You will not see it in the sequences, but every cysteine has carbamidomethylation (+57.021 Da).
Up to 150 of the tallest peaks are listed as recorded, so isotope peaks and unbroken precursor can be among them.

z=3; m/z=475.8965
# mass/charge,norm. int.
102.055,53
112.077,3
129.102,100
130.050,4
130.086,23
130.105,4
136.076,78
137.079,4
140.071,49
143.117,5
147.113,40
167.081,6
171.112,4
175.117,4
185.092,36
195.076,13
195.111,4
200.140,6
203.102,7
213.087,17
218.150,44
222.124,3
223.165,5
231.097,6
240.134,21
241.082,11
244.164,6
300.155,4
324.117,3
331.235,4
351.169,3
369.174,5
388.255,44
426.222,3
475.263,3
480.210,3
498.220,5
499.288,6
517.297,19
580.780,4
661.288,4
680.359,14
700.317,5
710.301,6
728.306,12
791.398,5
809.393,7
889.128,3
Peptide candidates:
- ETEEKEYEGLAK 99%
Elemental formula: C61H96N14O25
Precursor error: +0.4 ppm
Backbone bonds with an ion: 7 of 11
Measured neutral mass: 1424.668 Da
Annotated peaks: a1 (102.055); y1-H2O (129.102); y1-NH3 (130.086); y1-H2O iso1 (130.105); Imm-Y (136.076); Imm-Y iso1 (137.079); internal GL-CO (143.117); y1 (147.113); internal GL (171.112); y2-H2O (200.140); a2 (203.102); b2-H2O (213.087); y2 (218.150); b2 (231.097); internal EGL (300.155); y3 (331.235); y4 (388.255); y5-H2O (499.288); y5 (517.297); y6 (680.359); b6-H2O (728.306); y7-H2O (791.398)

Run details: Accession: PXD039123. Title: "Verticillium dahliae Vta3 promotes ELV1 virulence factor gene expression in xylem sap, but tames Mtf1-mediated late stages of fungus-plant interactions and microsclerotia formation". The sample was obtained from Verticillium dahliae JR2. Conditions of this sample: strain: JR2; material: mycelium; medium: potato dextrose medium; time: 5 days growth; extract: GFP-Trap pull-down eluate. Proteins were digested with trypsin. These spectra were measured on Q Exactive HF. Peaks come from MaxQuant's processed lists, in which most multiply charged fragments are given as 1+.